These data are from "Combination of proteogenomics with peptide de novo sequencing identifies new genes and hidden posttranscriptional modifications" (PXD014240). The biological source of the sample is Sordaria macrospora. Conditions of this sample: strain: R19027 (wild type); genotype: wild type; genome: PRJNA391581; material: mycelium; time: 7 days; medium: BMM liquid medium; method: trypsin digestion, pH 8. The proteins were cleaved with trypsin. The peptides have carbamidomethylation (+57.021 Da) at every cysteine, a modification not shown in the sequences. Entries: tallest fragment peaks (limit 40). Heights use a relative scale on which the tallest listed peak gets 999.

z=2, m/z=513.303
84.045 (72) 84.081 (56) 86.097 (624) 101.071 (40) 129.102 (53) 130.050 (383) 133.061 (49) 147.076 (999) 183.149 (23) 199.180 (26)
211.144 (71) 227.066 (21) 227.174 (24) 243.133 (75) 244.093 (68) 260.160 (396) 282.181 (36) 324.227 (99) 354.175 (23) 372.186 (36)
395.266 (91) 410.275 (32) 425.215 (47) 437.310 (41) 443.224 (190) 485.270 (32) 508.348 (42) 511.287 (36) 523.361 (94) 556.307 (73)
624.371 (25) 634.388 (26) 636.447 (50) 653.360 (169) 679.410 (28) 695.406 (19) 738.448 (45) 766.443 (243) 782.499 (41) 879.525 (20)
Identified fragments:
ion	m/z
y1 +Q	147.08
y2 +L	260.16
b2 +DQ	244.09
b3 +K	372.19
b4 +A	443.22
b6 +PI	653.36
b7 +I	766.44
b8 +L	879.53
y1-17	130.05
y2-17	243.13
b2-17	227.07
b3-18	354.18
b4-18	425.22
a7	738.45
internal-PI-28	183.15
internal-II-28	199.18
internal-PI	211.14
internal-II	227.17
internal-API	282.18
internal-PII	324.23
internal-APII	395.27
internal-KAPI	410.28
internal-PIIL	437.31
immonium Q-17	84.05
immonium K-17	84.08
immonium L/I	86.10
immonium Q	101.07
Ranked matches: {"DQKAPIILQ": "99%"}
Modified residues: none; Elemental formula: C46H80N12O14; Theoretical neutral mass: 1024.5917 Da; Explained intensity: 87%; Protein match: Fructose-bisphosphate aldolase (SMACR_08213, A0A8S8ZDL3); Protein positions: 53-61; Taxon: Sordaria macrospora; Specificity: one end was not made by the enzyme